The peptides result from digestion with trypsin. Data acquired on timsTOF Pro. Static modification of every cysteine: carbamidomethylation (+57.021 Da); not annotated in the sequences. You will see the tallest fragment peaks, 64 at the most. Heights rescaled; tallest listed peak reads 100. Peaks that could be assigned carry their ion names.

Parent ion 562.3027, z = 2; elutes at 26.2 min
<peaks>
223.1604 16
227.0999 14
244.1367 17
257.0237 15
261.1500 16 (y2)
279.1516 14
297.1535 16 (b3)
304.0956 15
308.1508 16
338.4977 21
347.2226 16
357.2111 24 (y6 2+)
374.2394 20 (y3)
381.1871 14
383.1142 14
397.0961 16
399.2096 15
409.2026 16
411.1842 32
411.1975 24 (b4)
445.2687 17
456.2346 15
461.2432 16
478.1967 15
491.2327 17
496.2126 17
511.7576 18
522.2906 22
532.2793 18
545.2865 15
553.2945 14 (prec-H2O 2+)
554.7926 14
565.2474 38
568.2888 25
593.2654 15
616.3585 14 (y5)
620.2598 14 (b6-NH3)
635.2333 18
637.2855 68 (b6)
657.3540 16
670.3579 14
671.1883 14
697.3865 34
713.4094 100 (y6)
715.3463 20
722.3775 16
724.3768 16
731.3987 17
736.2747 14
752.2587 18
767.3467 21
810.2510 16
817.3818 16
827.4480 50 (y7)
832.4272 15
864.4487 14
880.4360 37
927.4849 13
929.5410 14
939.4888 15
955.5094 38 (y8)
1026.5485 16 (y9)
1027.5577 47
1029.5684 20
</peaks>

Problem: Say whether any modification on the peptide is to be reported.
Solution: None to report.

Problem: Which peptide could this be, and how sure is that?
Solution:
- PAQNPELLNK: 0.99

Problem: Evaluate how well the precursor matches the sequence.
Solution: The m/z calculates to 562.3089, so the error is -11.1 ppm.

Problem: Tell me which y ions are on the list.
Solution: y2, y3, y5, y6, y7, y8 and y9.

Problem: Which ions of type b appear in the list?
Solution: b3, b4 and b6.

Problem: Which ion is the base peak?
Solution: The ion at m/z 713.4094 is y6, corresponding to the last 6 residues (PELLNK), charge 1+.